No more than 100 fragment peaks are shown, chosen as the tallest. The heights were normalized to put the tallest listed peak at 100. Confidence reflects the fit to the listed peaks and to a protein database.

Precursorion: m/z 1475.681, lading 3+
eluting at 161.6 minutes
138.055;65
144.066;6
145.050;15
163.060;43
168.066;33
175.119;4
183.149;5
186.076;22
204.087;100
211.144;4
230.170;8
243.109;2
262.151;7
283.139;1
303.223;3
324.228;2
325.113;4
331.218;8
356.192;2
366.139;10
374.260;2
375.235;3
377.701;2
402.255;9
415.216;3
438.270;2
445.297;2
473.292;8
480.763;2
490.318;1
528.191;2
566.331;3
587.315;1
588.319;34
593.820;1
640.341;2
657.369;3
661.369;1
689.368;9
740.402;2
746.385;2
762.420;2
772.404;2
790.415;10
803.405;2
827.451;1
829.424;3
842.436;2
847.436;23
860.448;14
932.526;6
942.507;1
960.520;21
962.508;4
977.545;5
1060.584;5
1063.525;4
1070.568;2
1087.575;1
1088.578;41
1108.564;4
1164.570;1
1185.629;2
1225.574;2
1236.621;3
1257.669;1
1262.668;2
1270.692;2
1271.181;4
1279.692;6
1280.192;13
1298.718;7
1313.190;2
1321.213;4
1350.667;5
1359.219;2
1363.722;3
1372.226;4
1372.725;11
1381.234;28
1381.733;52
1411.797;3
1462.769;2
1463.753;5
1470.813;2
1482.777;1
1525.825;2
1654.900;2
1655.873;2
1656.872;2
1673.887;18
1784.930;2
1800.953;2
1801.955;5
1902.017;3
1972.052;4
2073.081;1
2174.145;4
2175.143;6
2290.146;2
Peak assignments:
175.119,y1+
262.151,y2+
375.235,y3+
657.369,y6+
1470.813,y13+
331.218,b1+
402.255,b2+
473.292,b3+
588.319,b4+
689.368,b5+
790.415,b6+
847.436,b7+
960.520,b8+
1088.578,b9+
1185.629,b10+
1298.718,b11+
1411.797,b12+
1902.017,b16+
640.341,y6-NH3+
740.402,y7-H2O+
772.404,b6-H2O+
829.424,b7-H2O+
942.507,b8-H2O+
1070.568,b9-H2O+
303.223,a1+
374.260,a2+
445.297,a3+
661.369,a5+
762.420,a6+
932.526,a8+
1060.584,a9+
138.055,oxonium HexNAc fragment
144.066,oxonium HexNAc fragment
168.066,oxonium HexNAc-2H2O
186.076,oxonium HexNAc-H2O
204.087,oxonium HexNAc
366.139,oxonium HexHexNAc
528.191,oxonium Hex2HexNAc
1279.692,Y0++
1381.234,Y1++
1482.777,Y2++
183.149,internal-PI-CO
211.144,internal-PI
243.109,internal-NQ
283.139,internal-PAN
324.228,internal-PIL
356.192,internal-LNQ
438.270,internal-PILN
566.331,internal-PILNQ
230.170,intact tag
1280.192,Y0++ isotope
1381.733,Y1++ isotope
Candidate: (tmt)-TAADTTGLQPILNQFTPAN(HexNAc2Hex9)ISR at M+2
Match probability: 90%
Modified residues: a TMT 6/10/11-plex tag on the N-terminus and an N-glycan of composition HexNAc2Hex9 on N19 | Molecular formula: C179[13C]4H301N32[15N]O91 | Intensity explained: 74% | Bonds covered: 16 of 21 | Taxon: Homo sapiens | Residues the ladder does not order: N13-T16, P17-N19

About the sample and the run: The sample comes from Homo sapiens. Sample conditions: material: lung tissue; clinical group: never-smoker lung adenocarcinoma without EGFR or ALK alteration; extract: tryptic peptides, high-pH reversed-phase fraction, global proteome; fraction: 1. Cleavage enzyme: trypsin. Instrument: Q Exactive, HCD.